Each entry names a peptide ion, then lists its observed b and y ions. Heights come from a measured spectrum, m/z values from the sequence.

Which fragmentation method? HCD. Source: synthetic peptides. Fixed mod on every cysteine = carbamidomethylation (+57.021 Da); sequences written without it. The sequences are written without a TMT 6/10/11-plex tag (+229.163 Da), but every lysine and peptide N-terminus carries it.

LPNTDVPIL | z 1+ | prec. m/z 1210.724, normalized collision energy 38
245.1860 20 y_2
342.2387 80 y_3
343.2543 729 b_1
440.3070 30 b_2
441.3072 10 y_4
554.3500 70 b_3
655.3976 40 b_4
770.4246 999 b_5
869.4930 100 b_6
966.5458 20 b_7

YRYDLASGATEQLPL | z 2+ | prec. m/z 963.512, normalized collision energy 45
132.1019 20 y_1
229.1547 999 y_2
393.2336 170 b_1
549.3347 120 b_2
549.7927 160 b_7++
578.3034 470 b_8++
613.8220 210 b_9++
664.3458 80 b_10++
712.3979 70 b_3
827.4249 480 b_4
940.5090 70 b_5
1011.5461 40 b_6
1155.5996 100 b_8
1226.6367 30 b_9

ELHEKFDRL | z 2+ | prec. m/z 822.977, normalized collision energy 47
288.2030 559 y_2
359.2128 999 b_1
403.2299 30 y_3
472.2969 460 b_2
550.2984 50 y_4
587.3325 30 y_7++
609.3558 270 b_3
679.3795 50 b_7++
738.3984 210 b_4
907.5563 50 y_5
1036.5989 20 y_6
1095.6562 30 b_5
1173.6577 50 y_7
1286.7418 30 y_8
1357.7516 60 b_7

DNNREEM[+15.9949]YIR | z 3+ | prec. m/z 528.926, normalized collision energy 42
175.1190 999 y_1
288.2030 130 y_2
345.1971 500 b_1
365.1957 220 b_4++
429.7170 140 b_5++
451.2664 220 y_3
459.2401 260 b_2
494.2383 599 b_6++
567.7560 140 b_7++
573.2830 170 b_3
598.3018 20 y_4
620.7906 30 y_9++
649.2877 30 b_8++
727.3444 20 y_5

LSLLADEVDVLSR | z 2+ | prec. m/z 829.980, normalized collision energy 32
175.1190 240 y_1
262.1510 60 y_2
343.2543 500 b_1
375.2350 80 y_3
430.2863 300 b_2
474.3035 999 y_4
543.3704 360 b_3
589.3304 60 y_5
656.4544 420 b_4
688.3988 170 y_6
727.4915 220 b_5
817.4414 549 y_7
842.5185 549 b_6
932.4683 160 y_8
971.5611 230 b_7
1003.5055 330 y_9
1070.6295 90 b_8
1116.5895 270 y_10
1185.6565 679 b_9
1229.6736 130 y_11
1284.7249 130 b_10
1316.7056 440 y_12
1397.8090 70 b_11
1484.8409 60 b_12

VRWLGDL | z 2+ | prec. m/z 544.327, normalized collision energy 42
132.1019 506 y_1
247.1288 233 y_2
304.1503 55 y_3
329.2386 274 b_1
392.7552 110 b_4++
417.2344 14 y_4
421.2659 150 b_5++
478.7794 999 b_6++
485.3397 233 b_2
671.4191 55 b_3
759.4148 68 y_6
841.5246 41 b_5

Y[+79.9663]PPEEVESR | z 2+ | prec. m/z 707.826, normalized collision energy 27
175.1190 250 y_1
262.1510 879 y_2
391.1936 100 y_3
471.7300 50 y_8++
473.1999 999 b_1
490.2620 250 y_4
619.3046 190 y_5
796.3480 220 b_4
845.4000 30 y_7
925.3906 220 b_5
942.4527 629 y_8
1024.4590 90 b_6
1153.5016 320 b_7
1240.5336 70 b_8

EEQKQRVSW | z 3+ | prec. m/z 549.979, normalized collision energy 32
292.1292 500 y_2
487.2896 999 b_4++

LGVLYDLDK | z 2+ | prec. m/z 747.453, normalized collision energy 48
343.2543 430 b_1
376.2757 709 y_1
400.2757 999 b_2
491.3027 120 y_2
499.3441 569 b_3
604.3867 160 y_3
612.4282 190 b_4
719.4137 50 y_4
775.4915 40 b_5
882.4770 40 y_5
890.5185 130 b_6
995.5611 30 y_6
1118.6295 20 b_8
1151.6510 10 y_8

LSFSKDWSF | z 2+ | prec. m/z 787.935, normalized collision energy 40
166.0863 40 y_1
253.1183 20 y_2
343.2543 380 b_1
430.2863 320 b_2
511.3260 60 b_5++
568.8394 999 b_6++
577.3547 180 b_3
661.8791 50 b_7++
664.3867 130 b_4
705.3951 50 b_8++
911.4824 60 y_5
998.5145 90 y_6
1145.5829 40 y_7
1232.6149 100 y_8

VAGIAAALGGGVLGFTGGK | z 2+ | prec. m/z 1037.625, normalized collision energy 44
329.2386 599 b_1
376.2757 150 y_1
400.2757 460 b_2
433.2972 130 y_2
457.2972 999 b_3
490.3187 240 y_3
570.3813 589 b_4
591.3663 210 y_4
641.4184 639 b_5
712.4555 500 b_6
738.4348 90 y_5
783.4926 300 b_7
795.4562 190 y_6
896.5767 70 b_8
908.5403 100 y_7
953.5981 30 b_9
1007.6087 20 y_8
1010.6196 40 b_10
1064.6301 20 y_9
1067.6411 70 b_11
1121.6516 20 y_10
1166.7095 20 b_12
1178.6731 50 y_11
1291.7572 20 y_12

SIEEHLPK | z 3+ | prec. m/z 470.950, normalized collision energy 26
237.1679 60 y_2++
293.7099 20 y_3++
362.2394 10 y_4++
376.2757 50 y_1
413.2188 959 b_5++
426.7607 20 y_5++
469.7609 270 b_6++
473.3285 999 y_2
559.3289 60 b_3
586.4125 60 y_3
688.3715 280 b_4
825.4304 110 b_5
938.5145 10 b_6